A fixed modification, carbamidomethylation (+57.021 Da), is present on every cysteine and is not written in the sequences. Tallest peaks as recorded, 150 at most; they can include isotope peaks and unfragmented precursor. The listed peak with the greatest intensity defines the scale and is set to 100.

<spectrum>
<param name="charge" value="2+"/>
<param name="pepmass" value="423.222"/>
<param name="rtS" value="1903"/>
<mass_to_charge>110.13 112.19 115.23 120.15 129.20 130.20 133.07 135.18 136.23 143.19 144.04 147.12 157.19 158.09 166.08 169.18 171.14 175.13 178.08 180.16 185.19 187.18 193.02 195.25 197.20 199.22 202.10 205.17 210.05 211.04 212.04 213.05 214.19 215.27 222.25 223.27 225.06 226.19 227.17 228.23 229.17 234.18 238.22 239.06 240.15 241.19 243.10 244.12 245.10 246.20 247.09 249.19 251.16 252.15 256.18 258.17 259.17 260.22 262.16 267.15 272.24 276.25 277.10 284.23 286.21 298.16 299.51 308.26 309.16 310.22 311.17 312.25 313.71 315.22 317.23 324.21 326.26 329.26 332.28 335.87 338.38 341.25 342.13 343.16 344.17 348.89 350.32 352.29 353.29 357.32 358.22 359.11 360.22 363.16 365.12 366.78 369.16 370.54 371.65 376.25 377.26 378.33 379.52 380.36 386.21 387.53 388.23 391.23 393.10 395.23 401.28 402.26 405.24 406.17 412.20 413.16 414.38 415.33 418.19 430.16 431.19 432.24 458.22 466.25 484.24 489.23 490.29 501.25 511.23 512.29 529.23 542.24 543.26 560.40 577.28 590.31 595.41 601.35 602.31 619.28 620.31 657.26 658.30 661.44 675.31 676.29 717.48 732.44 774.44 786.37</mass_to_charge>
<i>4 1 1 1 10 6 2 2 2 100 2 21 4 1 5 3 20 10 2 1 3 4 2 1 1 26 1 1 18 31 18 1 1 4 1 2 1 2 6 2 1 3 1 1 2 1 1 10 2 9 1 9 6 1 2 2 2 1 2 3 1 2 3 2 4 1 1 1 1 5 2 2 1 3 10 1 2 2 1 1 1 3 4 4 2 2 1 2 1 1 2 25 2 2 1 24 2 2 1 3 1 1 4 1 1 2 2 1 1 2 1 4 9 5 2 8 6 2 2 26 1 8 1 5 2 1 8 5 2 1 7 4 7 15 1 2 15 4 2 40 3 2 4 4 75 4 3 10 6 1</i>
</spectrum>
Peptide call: AVDQDAVK (99%)
Matched intensity: 36%; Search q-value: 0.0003; Residues the ladder does not order: none
Peak identities: 129.20 = y(1)-H2O; 143.19 = a(2); 147.12 = y(1); 171.14 = b(2); 246.20 = y(2); 258.17 = a(3); 286.21 = b(3); 317.23 = y(3); 432.24 = y(4); 511.23 = b(5)-H2O; 529.23 = b(5); 543.26 = y(5)-NH3; 560.40 = y(5); 658.30 = y(6)-NH3; 675.31 = y(6); 676.29 = y(6)+i; 774.44 = y(7)

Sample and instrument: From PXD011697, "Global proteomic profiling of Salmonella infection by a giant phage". The sample analysed here came from Salmonella phage SPN3US. Experimental condition: material: cells; medium: M9CA medium with glucose. Peptides were generated by digestion with trypsin. Note that the instrument was Orbitrap Fusion Lumos. Fragment m/z values are accurate only to about 0.5.